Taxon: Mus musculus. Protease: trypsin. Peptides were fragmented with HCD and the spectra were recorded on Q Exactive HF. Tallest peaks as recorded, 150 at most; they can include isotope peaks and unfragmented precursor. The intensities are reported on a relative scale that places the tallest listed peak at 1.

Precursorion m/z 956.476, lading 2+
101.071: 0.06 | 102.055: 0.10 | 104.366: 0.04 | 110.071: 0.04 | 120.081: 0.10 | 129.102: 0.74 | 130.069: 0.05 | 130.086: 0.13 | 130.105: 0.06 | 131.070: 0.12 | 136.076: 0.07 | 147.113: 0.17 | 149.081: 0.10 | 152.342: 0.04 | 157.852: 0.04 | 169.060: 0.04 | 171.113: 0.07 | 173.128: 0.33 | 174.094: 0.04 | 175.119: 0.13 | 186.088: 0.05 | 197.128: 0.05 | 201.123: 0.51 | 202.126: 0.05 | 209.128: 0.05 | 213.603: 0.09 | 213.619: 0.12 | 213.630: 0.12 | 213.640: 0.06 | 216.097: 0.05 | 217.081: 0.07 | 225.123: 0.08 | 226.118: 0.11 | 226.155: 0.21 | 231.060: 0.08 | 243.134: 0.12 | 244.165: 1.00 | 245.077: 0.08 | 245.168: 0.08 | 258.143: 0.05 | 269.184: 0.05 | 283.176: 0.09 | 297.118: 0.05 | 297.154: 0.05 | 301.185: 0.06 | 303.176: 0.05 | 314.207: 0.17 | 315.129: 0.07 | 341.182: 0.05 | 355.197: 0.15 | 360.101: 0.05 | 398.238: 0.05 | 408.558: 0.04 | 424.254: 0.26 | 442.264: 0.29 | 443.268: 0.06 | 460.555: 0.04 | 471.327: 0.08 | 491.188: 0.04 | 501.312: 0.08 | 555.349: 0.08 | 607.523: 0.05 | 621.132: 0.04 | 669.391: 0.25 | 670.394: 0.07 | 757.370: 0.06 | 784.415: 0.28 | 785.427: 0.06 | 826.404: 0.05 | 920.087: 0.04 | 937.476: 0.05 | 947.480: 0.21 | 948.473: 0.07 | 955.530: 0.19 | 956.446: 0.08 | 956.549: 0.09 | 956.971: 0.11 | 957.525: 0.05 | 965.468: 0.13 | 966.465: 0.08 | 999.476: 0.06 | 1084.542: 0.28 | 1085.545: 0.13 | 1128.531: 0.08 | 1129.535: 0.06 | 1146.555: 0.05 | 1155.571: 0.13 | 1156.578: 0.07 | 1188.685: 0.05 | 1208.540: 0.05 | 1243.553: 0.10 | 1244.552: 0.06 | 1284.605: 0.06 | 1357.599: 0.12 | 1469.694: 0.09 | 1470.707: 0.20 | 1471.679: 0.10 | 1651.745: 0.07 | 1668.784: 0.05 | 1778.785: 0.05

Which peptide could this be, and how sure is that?
SLLEGQEAHYN[+0.9840]NLPTPK (almost certain, 99%)

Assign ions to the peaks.
147.113 (y1), 244.165 (y2), 442.264 (y4), 555.349 (y5), 669.391 (y6), 784.415 (y7), 947.480 (y8), 1084.542 (y9), 1155.571 (y10), 1469.694 (y13), 201.123 (b2), 314.207 (b3), 757.370 (b7), 965.468 (b9), 1128.531 (b10), 1243.553 (b11), 1357.599 (b12), 1668.784 (b15), 129.102 (y1-H2O), 130.086 (y1-NH3), 226.155 (y2-H2O), 424.254 (y4-H2O), 1651.745 (b15-NH3), 173.128 (a2), 937.476 (a9), 186.088 (GQ internal), 225.123 (LE-H2O internal), 243.134 (LE internal), 297.118 (EGQ-H2O internal), 315.129 (EGQ internal), 101.071 (Q immonium), 102.055 (E immonium), 110.071 (H immonium), 136.076 (Y immonium), 130.105 (y1-H2O isotope), 202.126 (b2 isotope), 245.168 (y2 isotope), 443.268 (y4 isotope), 670.394 (y6 isotope), 966.465 (b9 isotope), 1085.545 (y9 isotope), 1129.535 (b10 isotope), 1156.578 (y10 isotope), 1244.552 (b11 isotope)

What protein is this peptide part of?
Keratin, type I cytoskeletal 19 (Krt19, P19001), residues 385 to 401.

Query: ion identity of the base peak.
m/z 244.165 is labelled y2, which refers to the last 2 residues (PK), charge 1+.

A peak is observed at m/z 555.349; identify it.
The ion y5 gives the peak at m/z 555.349; it corresponds to the last 5 residues (LPTPK), charge 1+.